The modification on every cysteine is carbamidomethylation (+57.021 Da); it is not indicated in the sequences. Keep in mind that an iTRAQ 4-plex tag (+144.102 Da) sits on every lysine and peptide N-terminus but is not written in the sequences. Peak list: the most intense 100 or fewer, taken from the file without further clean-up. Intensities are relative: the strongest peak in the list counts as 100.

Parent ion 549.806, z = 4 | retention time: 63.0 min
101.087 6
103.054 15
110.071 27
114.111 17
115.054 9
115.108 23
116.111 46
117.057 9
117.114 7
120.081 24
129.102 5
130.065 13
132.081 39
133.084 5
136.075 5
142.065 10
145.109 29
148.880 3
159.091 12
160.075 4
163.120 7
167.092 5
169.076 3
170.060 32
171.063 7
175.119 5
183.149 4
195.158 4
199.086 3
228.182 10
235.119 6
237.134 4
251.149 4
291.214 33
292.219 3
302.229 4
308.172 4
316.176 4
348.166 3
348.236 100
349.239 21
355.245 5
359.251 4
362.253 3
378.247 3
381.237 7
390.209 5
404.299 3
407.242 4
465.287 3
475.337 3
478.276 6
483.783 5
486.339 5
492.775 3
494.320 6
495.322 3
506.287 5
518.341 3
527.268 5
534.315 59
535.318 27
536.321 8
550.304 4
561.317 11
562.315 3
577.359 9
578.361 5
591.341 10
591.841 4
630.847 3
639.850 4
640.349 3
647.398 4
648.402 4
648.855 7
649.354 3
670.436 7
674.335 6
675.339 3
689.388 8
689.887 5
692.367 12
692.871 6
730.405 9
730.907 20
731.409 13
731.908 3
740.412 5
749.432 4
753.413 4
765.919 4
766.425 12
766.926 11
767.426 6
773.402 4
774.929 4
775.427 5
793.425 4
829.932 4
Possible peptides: {"YVATLGVEVHPLVFHTNR": "good, 90%"}
Mods: only the fixed ones; Formula: C99[13C]3H158N27[15N]O26; Matched intensity: 24%; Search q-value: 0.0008; Organism: Homo sapiens; Measured neutral mass: 2195.195 Da
Fragment assignments:
| m/z | ion |
|---|---|
| 110.071 | H immonium |
| 114.111 | tag reporter |
| 115.108 | tag reporter |
| 116.111 | tag reporter |
| 117.114 | tag reporter |
| 120.081 | F immonium |
| 136.075 | Y immonium |
| 145.109 | whole tag |
| 175.119 | y1 |
| 308.172 | b1 |
| 390.209 | y3 |
| 407.242 | b2 |
| 478.276 | b3 |
| 527.268 | y4 |
| 561.317 | b4-H2O |
| 562.315 | b4-H2O+i |
| 674.335 | y5 |
| 675.339 | y5+i |
| 749.432 | b6 |
| 773.402 | y6 |

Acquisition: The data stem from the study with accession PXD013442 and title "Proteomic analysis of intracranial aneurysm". Organism of origin: Homo sapiens. The sample: material: brain vessel tissue; groups in itraq mix: control and three intracranial aneurysm subgroups (pooled). The peptides result from digestion with trypsin. Fragmentation: HCD; instrument: LTQ Orbitrap.